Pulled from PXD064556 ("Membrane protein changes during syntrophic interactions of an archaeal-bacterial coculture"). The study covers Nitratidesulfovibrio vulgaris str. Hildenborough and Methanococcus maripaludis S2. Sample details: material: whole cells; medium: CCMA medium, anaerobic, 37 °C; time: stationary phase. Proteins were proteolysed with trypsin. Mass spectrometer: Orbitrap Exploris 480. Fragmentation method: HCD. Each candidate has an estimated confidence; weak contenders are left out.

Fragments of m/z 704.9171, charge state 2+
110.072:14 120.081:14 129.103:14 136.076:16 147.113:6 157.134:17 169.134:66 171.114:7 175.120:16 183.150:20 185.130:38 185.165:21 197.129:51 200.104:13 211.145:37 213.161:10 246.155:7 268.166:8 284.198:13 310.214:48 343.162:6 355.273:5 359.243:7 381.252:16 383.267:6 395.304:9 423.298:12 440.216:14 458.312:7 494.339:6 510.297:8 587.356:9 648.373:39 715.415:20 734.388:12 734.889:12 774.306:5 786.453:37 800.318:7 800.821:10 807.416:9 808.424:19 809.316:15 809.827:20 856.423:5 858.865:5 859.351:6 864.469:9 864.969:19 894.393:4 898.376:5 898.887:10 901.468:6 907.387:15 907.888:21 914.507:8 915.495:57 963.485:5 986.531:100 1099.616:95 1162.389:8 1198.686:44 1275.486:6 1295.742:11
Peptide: IPVLAEAQEVIAR
Estimated confidence: 99%
Could also be: none found
PTMs: none
Elemental formula: C63H109N17O19
Error: +7.9 ppm
Species: Nitratidesulfovibrio vulgaris
Neutral mass: 1407.820 Da
Residues the ladder does not order: none
Identified fragments: 986.531 [y9] | 1099.616 [y10] | 169.134 [int. PV-CO] | 915.495 [y8] | 197.129 [int. PV] | 310.214 [b3] | 1198.686 [y11] | 648.373 [y12 2+] | 185.130 [int. LA] | 786.453 [y7] | 211.145 [b2] | 185.165 [int. VL-CO] | 183.150 [a2] | 715.415 [y6] | 157.134 [int. LA-CO] | 381.252 [int. PVLA] | 175.120 [y1] | 284.198 [int. VLA] | 200.104 [int. AQ] | 423.298 [b4] | 1295.742 [y12] | 213.161 [int. VL] | 587.356 [y5] | 395.304 [a4] | 510.297 [int. PVLAE] | 359.243 [y3] | 246.155 [y2] | 458.312 [y4] | 494.339 [b5]